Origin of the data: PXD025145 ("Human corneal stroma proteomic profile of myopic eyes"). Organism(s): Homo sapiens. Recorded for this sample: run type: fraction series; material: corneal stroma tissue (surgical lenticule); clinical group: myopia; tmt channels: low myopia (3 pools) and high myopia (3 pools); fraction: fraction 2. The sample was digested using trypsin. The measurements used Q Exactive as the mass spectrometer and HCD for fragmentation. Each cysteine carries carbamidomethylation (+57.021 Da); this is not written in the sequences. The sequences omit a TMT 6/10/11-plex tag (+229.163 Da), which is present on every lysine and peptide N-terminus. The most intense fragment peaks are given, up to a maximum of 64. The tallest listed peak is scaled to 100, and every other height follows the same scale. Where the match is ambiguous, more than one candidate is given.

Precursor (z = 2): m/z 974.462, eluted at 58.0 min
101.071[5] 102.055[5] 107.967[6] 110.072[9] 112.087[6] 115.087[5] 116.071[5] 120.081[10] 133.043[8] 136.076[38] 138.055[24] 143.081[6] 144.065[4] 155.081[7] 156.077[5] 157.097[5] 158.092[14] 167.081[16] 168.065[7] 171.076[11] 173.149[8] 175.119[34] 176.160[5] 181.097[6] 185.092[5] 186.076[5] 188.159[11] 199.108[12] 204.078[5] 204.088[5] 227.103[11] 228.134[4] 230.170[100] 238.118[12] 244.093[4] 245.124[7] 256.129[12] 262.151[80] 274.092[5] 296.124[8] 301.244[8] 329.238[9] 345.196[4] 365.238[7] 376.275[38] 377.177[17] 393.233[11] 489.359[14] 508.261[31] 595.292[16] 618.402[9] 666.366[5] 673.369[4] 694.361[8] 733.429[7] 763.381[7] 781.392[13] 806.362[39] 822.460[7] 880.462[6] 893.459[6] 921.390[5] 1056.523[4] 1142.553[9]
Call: YDSVSVFN(deam)GAVSDDSR
Confidence: 99%
Modifications: deamidation on N8; Chemical formula: C80[13C]4H127N20[15N]O32; Share of listed intensity explained: 57%; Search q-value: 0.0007; Organism: Homo sapiens; Precursor neutral mass: 1946.909 Da
Peaks accounted for: 175.119 = y1 | 262.151 = y2 | 377.177 = y3 | 806.362 = y8 | 921.390 = y9 | 393.233 = b1 | 508.261 = b2 | 595.292 = b3 | 694.361 = b4 | 781.392 = b5 | 880.462 = b6 | 1142.553 = b8 | 158.092 = y1-NH3 | 245.124 = y2-NH3 | 763.381 = b5-H2O | 365.238 = a1 | 666.366 = a4 | 228.134 = internal-GAV | 244.093 = internal-N(deam)GA | 112.087 = R-NH3 immonium | 120.081 = F immonium | 136.076 = Y immonium | 230.170 = whole tag